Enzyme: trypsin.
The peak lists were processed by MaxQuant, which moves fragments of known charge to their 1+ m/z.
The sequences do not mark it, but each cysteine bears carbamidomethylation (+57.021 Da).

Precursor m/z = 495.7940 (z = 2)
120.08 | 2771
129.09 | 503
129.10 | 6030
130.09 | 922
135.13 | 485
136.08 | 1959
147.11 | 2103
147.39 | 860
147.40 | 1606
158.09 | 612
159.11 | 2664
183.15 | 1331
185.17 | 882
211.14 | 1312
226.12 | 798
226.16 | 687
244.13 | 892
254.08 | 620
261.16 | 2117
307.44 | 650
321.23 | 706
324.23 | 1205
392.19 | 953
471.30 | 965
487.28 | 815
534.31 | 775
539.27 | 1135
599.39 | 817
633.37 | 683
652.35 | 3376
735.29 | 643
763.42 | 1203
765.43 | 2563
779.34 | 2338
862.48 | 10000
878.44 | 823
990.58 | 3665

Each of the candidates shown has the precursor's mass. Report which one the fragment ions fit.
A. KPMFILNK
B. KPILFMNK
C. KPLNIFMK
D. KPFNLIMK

The answer is B, KPILFMNK.

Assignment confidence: 0.99
What each peak is: 862.48: y7+, 129.10: y1-H2O+, 652.35: y5+, 120.08: F immonium, 765.43: y6+, 261.16: y2+, 147.11: y1+, 183.15: internal PI-CO, 211.14: internal PI, 324.23: internal PIL, 539.27: y4+, 471.30: internal PILF, 392.19: y3+, 130.09: y1-NH3+, 244.13: y2-NH3+, 599.39: b5+, 487.28: p-NH3++, 321.23: b3-H2O+, 226.16: b2+